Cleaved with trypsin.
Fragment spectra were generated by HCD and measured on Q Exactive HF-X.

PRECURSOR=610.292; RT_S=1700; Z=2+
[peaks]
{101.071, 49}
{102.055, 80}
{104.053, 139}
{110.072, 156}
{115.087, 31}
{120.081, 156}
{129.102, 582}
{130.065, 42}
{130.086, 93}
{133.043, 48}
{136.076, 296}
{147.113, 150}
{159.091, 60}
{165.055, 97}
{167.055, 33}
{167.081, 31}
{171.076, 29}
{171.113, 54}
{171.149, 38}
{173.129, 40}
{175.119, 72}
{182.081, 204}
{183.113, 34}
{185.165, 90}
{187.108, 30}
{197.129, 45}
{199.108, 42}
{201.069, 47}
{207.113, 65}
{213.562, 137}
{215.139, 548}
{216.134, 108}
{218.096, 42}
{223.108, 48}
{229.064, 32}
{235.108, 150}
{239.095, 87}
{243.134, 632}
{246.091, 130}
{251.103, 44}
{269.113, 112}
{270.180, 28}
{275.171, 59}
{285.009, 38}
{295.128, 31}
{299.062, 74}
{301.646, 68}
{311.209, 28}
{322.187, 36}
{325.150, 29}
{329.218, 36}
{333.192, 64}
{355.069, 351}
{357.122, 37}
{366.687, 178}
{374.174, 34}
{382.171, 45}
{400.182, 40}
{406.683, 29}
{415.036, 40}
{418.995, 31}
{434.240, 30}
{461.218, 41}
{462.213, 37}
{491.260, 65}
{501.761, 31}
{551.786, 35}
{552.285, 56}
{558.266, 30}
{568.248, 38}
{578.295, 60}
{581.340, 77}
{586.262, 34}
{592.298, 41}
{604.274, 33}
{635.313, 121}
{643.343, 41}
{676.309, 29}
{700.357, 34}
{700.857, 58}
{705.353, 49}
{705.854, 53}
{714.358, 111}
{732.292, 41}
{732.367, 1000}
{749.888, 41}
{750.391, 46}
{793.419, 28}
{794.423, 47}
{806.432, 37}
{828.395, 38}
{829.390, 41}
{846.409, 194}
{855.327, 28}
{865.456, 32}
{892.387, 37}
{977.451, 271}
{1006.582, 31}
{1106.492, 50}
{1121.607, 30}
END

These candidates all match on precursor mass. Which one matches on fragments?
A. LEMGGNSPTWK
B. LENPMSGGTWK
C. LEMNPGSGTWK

Selected: C, LEMNPGSGTWK.

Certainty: 0.99
Annotation: Imm-E = 102.055 | Imm-M = 104.053 | y1-H2O+ = 129.102 | y1-NH3+ = 130.086 | y1+ = 147.113 | Imm-W = 159.091 | a2+ = 215.139 | internal-MN-CO = 218.096 | b2+ = 243.134 | internal-MN = 246.091 | y2+ = 333.192 | y7++ = 366.687 | b3+ = 374.174 | internal-PGSGT = 400.182 | y3+ = 434.240 | y4+ = 491.260 | b5-NH3+ = 568.248 | y5+ = 578.295 | internal-PGSGTW = 586.262 | y6+ = 635.313 | y7-H2O+ = 714.358 | y7+ = 732.367 | y8-H2O+ = 828.395 | y8-NH3+ = 829.390 | y8+ = 846.409 | y9+ = 977.451 | y10+ = 1106.492